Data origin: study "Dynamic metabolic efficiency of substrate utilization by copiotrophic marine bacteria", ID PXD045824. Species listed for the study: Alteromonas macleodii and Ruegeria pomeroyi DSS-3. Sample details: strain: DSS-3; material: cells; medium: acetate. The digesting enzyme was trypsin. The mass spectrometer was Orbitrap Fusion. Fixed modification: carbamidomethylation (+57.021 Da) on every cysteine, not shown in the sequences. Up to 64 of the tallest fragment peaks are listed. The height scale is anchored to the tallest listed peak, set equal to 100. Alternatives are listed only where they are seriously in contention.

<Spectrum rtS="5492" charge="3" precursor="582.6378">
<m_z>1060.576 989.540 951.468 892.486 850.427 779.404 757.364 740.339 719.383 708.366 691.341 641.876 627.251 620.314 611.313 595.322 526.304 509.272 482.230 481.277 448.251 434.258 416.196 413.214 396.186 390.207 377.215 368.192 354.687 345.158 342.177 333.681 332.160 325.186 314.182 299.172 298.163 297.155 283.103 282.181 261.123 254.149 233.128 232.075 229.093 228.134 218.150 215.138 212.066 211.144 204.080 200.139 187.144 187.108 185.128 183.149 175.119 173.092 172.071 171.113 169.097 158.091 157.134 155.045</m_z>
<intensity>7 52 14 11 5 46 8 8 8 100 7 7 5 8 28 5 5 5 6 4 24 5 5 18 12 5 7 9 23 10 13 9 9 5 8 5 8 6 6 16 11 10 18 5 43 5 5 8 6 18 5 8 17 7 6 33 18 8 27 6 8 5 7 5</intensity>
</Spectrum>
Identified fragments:
y(1)+: 175.12
y(3)+: 377.22
y(4)+: 448.25
y(5)+: 611.31
y(6)+: 708.37
y(6)++: 354.69
y(7)+: 779.40
y(7)++: 390.21
y(8)+: 892.49
y(9)+: 989.54
y(10)+: 1060.58
b(2)+: 172.07
b(3)+: 229.09
b(4)+: 342.18
b(5)+: 413.21
b(8)+: 757.36
y(1)-NH3+: 158.09
y(5)-H2O++: 297.16
y(6)-NH3+: 691.34
b(2)-NH3+: 155.05
b(3)-NH3+: 212.07
b(5)-NH3+: 396.19
b(6)-NH3+: 509.27
b(8)-NH3+: 740.34
a(4)+: 314.18
internal IA-CO: 157.13
internal AP: 169.10
internal GI: 171.11
internal AT: 173.09
internal PI-CO: 183.15
internal IA: 185.13
internal CA-CO: 204.08
internal PI: 211.14
internal GGI: 228.13
internal CA: 232.08
internal PY-CO: 233.13
internal PY: 261.12
internal API: 282.18
internal GGIA: 299.17
internal APY: 332.16
internal AIC: 345.16
internal AICA: 416.20
Shortlist:
1) NGGIAICAPIAPYATTR 0.99
Chemical formula: C76H124N22O23S
Calculated monoisotopic mass: 1744.8930 Da
Error: -0.8 ppm
Explained intensity: 80%
From protein: Adenylyl-sulfate kinase (sat, Q5LV02)
Location: 465-481
Protein's organism: Ruegeria pomeroyi